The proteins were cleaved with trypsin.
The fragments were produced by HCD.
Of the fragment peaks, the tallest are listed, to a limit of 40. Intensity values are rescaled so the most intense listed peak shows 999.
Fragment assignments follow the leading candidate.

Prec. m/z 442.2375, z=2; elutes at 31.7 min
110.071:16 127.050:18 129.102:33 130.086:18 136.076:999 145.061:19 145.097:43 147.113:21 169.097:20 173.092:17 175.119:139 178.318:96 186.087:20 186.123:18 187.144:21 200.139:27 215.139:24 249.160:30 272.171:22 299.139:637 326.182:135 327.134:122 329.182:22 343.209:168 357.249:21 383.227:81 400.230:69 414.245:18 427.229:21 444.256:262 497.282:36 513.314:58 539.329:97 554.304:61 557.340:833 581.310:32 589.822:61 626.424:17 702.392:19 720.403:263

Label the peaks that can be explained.
imm. Y at 136.076 | internal PA at 169.097 | y1 at 175.119 | internal LT-28 at 187.144 | internal LT at 215.139 | a2 at 299.139 | y3-17 at 326.182 | b2 at 327.134 | y3 at 343.209 | internal LTPA at 383.227 | y4-17 at 427.229 | y4 at 444.256 | y5-18 at 539.329 | y5 at 557.340 | y6-18 at 702.392 | y6 at 720.403

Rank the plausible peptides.
YYLTPAR - 0.99